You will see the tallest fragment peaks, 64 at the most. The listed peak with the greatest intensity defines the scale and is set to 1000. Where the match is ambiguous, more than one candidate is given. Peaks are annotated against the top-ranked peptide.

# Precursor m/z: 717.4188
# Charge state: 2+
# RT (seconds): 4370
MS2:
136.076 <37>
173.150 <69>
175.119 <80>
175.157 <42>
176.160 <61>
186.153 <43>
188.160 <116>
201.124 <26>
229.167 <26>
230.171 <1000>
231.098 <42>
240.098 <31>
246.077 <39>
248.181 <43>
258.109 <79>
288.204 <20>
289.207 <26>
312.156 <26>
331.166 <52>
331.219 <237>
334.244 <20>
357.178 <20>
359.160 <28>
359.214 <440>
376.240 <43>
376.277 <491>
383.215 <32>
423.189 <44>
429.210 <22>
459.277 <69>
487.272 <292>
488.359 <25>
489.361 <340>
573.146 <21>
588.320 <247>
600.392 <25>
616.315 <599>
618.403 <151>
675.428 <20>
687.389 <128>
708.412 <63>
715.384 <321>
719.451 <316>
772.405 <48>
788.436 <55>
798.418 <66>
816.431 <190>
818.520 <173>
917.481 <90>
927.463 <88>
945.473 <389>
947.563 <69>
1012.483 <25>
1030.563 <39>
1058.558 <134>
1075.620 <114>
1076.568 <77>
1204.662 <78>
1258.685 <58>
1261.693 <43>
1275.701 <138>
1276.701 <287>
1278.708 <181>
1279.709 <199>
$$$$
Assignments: y1 +K[TMT6plex] 376.277 | y2 +L 489.361 | y3 +E 618.403 | y4 +T 719.451 | y5 +V 818.520 | y6 +E 947.563 | y7 +Q 1075.620 | b1 +[TMT6plex]-E 359.214 | b2 +Q 487.272 | b3 +E 616.315 | b4 +V 715.384 | b5 +T 816.431 | b6 +E 945.473 | b7 +L 1058.558 | y3-H2O 600.392 | b5-H2O 798.418 | b6-H2O 927.463 | a1 331.219 | a2 459.277 | a3 588.320 | a4 687.389 | a5 788.436 | a6 917.481 | a7 1030.563 | precursor-H2O++ 708.412 | int. VT 201.124 | int. TE 231.098 | int. QE-H2O 240.098 | int. QE 258.109 | int. QEV 357.178 | intact tag 230.171
Rank 1: [TMT6plex]-EQEVTELK[TMT6plex] 99%
Mass error: +3.6 ppm
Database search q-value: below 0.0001
Protein match: Myosin-14 (Myh14, Q6URW6)
Location: 1194-1201
Taxon: Mus musculus
Measured neutral mass: 1432.823 Da

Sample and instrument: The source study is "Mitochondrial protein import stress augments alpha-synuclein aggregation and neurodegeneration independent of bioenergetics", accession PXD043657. The sample under study is from Mus musculus. Recorded for this sample: material: spinal cord, Triton X-100 insoluble fraction; extract: 0.5% Triton X-100 insoluble fraction. Digestion protease: trypsin. The instrument was Orbitrap Fusion Lumos.